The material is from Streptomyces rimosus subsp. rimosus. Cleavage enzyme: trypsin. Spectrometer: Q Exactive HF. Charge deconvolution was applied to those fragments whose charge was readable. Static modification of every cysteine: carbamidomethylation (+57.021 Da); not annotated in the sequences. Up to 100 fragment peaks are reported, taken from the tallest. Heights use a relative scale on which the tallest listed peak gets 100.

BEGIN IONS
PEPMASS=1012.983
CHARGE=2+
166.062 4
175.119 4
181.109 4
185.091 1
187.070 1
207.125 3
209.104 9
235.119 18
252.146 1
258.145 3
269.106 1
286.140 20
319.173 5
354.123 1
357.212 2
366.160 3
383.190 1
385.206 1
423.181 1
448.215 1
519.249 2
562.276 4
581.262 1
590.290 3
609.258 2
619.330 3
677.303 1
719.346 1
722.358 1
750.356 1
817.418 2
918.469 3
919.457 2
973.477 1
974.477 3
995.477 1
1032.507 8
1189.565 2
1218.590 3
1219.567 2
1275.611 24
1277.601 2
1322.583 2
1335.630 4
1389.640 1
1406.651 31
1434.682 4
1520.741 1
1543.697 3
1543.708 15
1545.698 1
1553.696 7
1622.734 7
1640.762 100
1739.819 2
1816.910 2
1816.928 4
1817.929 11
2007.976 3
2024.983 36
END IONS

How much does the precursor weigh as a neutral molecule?
2023.951 Da, from (m/z − 1.00728) × 2.

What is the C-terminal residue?
That is arginine (R).

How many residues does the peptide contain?
19 residues.

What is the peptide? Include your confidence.
ADVVPHMGWNTVQAAEGSR - 0.99

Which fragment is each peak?
175.119 y1; 187.070 b2; 207.125 int(PH-CO); 235.119 int(PH); 258.145 a3; 269.106 int(HM); 286.140 b3; 319.173 y3; 357.212 a4; 366.160 int(PHM); 385.206 b4; 423.181 int(PHMG); 448.215 y4; 519.249 y5; 590.290 y6; 609.258 int(PHMGW); 750.356 b7; 817.418 y8; 918.469 y9; 1032.507 y10; 1218.590 y11; 1275.611 y12; 1406.651 y13; 1543.708 y14; 1622.734 y15-H2O; 1640.762 y15; 1739.819 y16